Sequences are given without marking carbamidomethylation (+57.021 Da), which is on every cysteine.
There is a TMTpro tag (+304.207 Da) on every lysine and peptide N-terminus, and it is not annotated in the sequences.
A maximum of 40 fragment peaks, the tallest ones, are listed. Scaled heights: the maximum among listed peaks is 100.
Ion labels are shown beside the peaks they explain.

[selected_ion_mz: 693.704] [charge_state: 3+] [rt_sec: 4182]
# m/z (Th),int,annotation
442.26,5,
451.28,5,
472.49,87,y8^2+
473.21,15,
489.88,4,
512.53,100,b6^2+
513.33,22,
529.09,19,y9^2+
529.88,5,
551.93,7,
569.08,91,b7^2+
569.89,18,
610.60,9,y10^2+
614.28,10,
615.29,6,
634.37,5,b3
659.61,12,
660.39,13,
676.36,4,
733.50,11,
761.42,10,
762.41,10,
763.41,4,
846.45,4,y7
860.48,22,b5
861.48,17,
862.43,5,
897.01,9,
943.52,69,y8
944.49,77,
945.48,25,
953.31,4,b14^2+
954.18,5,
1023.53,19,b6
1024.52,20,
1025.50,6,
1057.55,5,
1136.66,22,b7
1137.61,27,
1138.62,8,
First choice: ITDPEYLPSEQDVLR
Probability: 90%
Could also be: none close
Chemical formula: C86[13C]7H148N20[15N]2O31; Explained intensity: 55%; Protein match: Guanine nucleotide-binding protein G(t) subunit alpha-2 (GNAT2, P19087)

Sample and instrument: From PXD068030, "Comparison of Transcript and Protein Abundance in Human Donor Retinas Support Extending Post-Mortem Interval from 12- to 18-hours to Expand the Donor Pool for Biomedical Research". The sample was prepared from Homo sapiens. Sample conditions: material: retina (macular punch inferior to fovea); mixed in multiplex: post-mortem interval 12 h and 18 h, 7 donors; fraction: high pH fraction 20% acetonitrile. The proteins were cleaved with trypsin. Fragmentation was carried out by CID, with Orbitrap Eclipse as the instrument. Fragment tolerance: 0.5 m/z.